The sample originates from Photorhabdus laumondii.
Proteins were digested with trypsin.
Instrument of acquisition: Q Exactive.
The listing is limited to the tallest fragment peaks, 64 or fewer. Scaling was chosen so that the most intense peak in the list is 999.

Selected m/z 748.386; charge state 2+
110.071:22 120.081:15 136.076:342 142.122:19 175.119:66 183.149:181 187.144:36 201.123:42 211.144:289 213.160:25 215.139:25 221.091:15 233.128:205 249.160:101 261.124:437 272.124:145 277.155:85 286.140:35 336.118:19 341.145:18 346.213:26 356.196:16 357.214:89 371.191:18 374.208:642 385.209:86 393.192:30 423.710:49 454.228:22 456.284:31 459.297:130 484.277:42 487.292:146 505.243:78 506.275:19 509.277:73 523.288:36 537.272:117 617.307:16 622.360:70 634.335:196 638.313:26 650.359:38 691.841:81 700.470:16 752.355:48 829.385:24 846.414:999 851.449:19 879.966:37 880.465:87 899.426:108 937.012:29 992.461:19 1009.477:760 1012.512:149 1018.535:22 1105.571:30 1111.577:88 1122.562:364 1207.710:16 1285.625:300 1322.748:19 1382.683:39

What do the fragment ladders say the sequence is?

The precursor has m/z 748.386 and charge 2+, which gives a neutral mass of 1494.757 Da.

y ladder, read from the C-terminal end, beginning with water plus a proton (19.018):
y1 175.119: +156.101 = R
y3 393.192: +218.073 = perhaps A + M(+15.99), or M + S (order unknown)
y4 506.275: +113.083 = L/I
y5 634.335: +128.060 = Q
y7 846.414: +212.079 = perhaps D + P (order unknown)
y8 1009.477: +163.063 = Y
y9 1122.562: +113.085 = L/I
y10 1285.625: +163.063 = Y
y11 1382.683: +97.058 = P
Between the last y ion and the whole peptide (MH+): 113.08 = L/I

b series, read from the N-terminus, starting from a proton (1.007):
b2 211.144: +210.137 = perhaps L/I + P (order unknown)
b3 374.208: +163.064 = Y
b4 487.292: +113.084 = L/I
b5 650.359: +163.067 = Y

Combined: LPYLY[212.079 Da]QL[218.073 Da]R. These steps give only the mass of each gap. L is written for L/I.

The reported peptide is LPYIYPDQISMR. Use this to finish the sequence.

PD accounts for the 212.079 gap (calc. 212.080).
SM accounts for the 218.073 gap (calc. 218.073).
The peptide's calculated mass is 1494.754 Da.

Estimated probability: 99%
Ion assignments: 136.076 [immonium Y]; 175.119 [y1]; 183.149 [a2]; 201.123 [IS internal]; 211.144 [b2]; 233.128 [PY-CO internal]; 249.160 [YI-CO internal]; 261.124 [PY internal]; 277.155 [YI internal]; 341.145 [PDQ internal]; 346.213 [a3]; 356.196 [b3-H2O]; 374.208 [b3]; 393.192 [y3]; 423.710 [y7++]; 454.228 [PDQI internal]; 459.297 [a4]; 487.292 [b4]; 505.243 [y8++]; 506.275 [y4]; 537.272 [PYIY internal]; 617.307 [y5-NH3]; 622.360 [a5]; 634.335 [y5]; 650.359 [b5]; 691.841 [y11++]; 829.385 [y7-NH3]; 846.414 [y7]; 1009.477 [y8]; 1122.562 [y9]; 1285.625 [y10]; 1382.683 [y11]
Another precursor seems to contribute: VGDIVIFNDGYGVK (2+, m/z 748.39): 272.124 [b3]; 385.209 [b4]; 484.277 [b5]; 523.288 [y5]; 638.313 [y6]; 752.355 [y7]; 899.426 [y8]; 1012.512 [y9]; 1111.577 [y10]